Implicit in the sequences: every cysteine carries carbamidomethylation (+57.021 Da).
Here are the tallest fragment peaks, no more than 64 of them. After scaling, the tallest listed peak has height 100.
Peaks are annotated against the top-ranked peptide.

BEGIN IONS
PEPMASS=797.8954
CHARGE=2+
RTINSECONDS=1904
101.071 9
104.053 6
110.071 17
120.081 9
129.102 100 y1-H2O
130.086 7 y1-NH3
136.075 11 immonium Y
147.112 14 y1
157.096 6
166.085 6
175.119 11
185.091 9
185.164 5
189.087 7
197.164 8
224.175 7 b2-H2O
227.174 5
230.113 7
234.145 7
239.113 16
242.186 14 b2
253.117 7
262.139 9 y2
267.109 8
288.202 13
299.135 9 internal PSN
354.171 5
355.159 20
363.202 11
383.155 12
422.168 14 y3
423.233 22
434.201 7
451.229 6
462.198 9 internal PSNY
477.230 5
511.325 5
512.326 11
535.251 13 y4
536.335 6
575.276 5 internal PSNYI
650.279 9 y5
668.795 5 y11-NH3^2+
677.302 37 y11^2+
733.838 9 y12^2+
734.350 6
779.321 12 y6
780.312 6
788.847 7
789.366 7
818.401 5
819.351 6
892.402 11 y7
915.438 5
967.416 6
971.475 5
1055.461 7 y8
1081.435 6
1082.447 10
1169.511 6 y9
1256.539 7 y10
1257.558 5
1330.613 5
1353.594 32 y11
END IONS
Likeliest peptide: KLPSNYIEDICDK - 99%
Modifications: only the fixed ones
Formula: C69H111N17O24S
Theoretical neutral mass: 1593.7709 Da
Share of listed intensity explained: 50%
Backbone bonds with an ion: 12 of 12
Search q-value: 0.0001
Order not fixed by the main ion series: none

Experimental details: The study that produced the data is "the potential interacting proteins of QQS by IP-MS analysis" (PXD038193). The sample derives from Arabidopsis thaliana. Sample details: material: anthers; time: flower stage 12-15; genotype: QQS overexpression (35S:QQS-Flag); extract: anti-FLAG immunoprecipitation. The sample was digested using trypsin. Fragmentation was carried out by HCD, with LTQ as the instrument.